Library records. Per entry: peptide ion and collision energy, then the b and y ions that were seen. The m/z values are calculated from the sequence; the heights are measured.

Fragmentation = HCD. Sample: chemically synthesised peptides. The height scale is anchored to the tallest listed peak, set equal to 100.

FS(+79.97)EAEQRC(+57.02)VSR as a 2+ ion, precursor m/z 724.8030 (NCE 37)
567.7697 = 22 "y9++"
521.2501 = 34 "y4"
503.2484 = 100 "y8++"
467.7298 = 7 "y7++"
403.2085 = 99 "y6++"
361.2194 = 13 "y3"
339.1792 = 4 "y5++"
262.1510 = 25 "y2"
175.1190 = 76 "y1"

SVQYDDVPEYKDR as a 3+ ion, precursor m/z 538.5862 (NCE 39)
1299.5852 = 2 "y10"
1136.5219 = 9 "y9"
1021.4949 = 7 "y8"
906.4680 = 12 "y7"
807.3995 = 100 "y6"
710.3468 = 17 "y5"
581.3042 = 33 "y4"
453.7376 = 3 "y7++"
418.2408 = 8 "y3"
404.2034 = 35 "y6++"
315.1663 = 3 "b3"
291.1557 = 2 "y4++"
290.1459 = 6 "y2"
187.1077 = 19 "b2"
175.1190 = 28 "y1"

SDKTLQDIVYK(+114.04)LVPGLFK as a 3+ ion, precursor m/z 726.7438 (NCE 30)
1277.7616 = 5 "y10"
1178.6932 = 19 "y9"
1163.5942 = 10 "b10"
1015.6299 = 18 "y8"
1000.5309 = 28 "b9"
924.5351 = 3 "y15++"
901.4625 = 24 "b8"
817.4692 = 2 "y13++"
809.4460 = 7 "b13++"
788.3785 = 30 "b7"
773.4920 = 42 "y7"
759.9117 = 5 "b12++"
753.4399 = 4 "y12++"
703.3698 = 7 "b11++"
673.3515 = 7 "b6"
660.4079 = 34 "y6"
639.3845 = 8 "y10++"
589.8502 = 38 "y9++"
561.3395 = 100 "y5"
545.2930 = 7 "b5"
508.3186 = 14 "y8++"
500.7691 = 2 "b9++"
464.2867 = 5 "y4"
451.2349 = 4 "b8++"
432.2089 = 4 "b4"
407.2653 = 2 "y3"
394.6929 = 6 "b7++"
331.1612 = 4 "b3"
294.1812 = 12 "y2"
281.1734 = 1 "y5++"
203.0663 = 3 "b2"
147.1128 = 9 "y1"